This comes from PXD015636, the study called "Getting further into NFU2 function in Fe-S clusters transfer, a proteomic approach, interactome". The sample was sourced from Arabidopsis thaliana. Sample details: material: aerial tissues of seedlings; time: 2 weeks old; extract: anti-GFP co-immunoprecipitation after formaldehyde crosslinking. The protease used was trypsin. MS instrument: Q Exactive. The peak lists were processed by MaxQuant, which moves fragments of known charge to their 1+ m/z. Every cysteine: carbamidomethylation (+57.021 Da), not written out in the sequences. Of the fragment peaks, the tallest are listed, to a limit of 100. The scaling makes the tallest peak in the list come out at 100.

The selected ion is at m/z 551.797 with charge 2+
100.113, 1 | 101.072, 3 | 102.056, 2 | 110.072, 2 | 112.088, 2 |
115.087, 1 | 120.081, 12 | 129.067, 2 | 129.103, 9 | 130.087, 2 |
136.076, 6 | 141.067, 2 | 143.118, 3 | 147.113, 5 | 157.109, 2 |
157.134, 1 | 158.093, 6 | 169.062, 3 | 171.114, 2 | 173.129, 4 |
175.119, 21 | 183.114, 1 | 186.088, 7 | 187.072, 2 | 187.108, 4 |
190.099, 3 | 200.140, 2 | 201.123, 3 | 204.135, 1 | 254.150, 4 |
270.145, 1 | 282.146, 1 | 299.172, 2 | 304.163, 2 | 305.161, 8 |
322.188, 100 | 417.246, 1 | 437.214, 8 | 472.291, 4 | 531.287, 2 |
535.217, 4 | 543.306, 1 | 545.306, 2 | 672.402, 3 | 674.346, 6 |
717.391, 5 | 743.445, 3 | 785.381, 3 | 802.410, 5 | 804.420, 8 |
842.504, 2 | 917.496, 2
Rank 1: ANLSSVQIDR [99%]
PTMs: none
Monoisotopic mass: 1101.5778 Da
Intensity explained: 22%
Neutral mass: 1101.579 Da
Peak annotations: y1 175.119, y7 804.420, b2 186.088, a2 158.093, y6 717.391, b2-17 169.062, Q immonium 101.072, b3 299.172, y8 917.496, R-17 immonium 112.088, y1-18 157.109, y4 531.287, b3-17 282.146